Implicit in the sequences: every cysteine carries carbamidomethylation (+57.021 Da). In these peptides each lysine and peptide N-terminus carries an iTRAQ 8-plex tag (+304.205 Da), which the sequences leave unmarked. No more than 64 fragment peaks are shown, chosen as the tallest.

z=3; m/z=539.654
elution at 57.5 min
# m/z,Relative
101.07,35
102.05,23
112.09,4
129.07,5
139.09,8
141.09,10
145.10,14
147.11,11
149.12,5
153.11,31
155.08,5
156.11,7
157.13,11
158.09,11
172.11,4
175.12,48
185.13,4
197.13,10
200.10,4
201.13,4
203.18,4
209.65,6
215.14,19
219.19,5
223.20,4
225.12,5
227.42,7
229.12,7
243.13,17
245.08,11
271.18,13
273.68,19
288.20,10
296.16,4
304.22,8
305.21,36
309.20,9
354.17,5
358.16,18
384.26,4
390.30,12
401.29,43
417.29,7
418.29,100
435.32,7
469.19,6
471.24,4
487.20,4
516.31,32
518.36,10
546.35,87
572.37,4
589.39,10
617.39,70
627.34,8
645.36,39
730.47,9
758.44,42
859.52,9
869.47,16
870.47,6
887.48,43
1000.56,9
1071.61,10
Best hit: IQAIELEDLLR
Match probability: 99%
Lower-ranked matches: none found
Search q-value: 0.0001 | Stretches of unproven order: none
Assignments: 418.29 b1, 546.35 b2, 617.39 b3, 175.12 y1, 887.48 y7, 401.29 y3, 758.44 y6, 645.36 y5, 101.07 imm Q, 516.31 y4, 102.05 imm E, 215.14 int. IE-CO, 358.16 int. LED, 243.13 int. IE, 869.47 y7-H2O, 271.18 y2-NH3, 390.30 a1, 157.13 int. AI-CO, 158.09 y1-NH3, 245.08 int. ED, 518.36 a2, 589.39 a3, 288.20 y2, 1071.61 y9, 730.47 b4, 1000.56 y8, 859.52 b5, 627.34 y5-H2O, 229.12 int. DL, 870.47 y7-NH3, 225.12 int. IE-H2O, 487.20 int. ELED, 384.26 y3-NH3, 471.24 int. LEDL, 200.10 int. QA, 185.13 int. AI, 112.09 imm R-NH3, 172.11 int. QA-CO, 201.13 int. DL-CO

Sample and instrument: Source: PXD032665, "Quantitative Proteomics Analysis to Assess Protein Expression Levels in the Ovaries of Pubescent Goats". Sample species: Capra hircus. Protease: trypsin. Instrument: Q Exactive HF.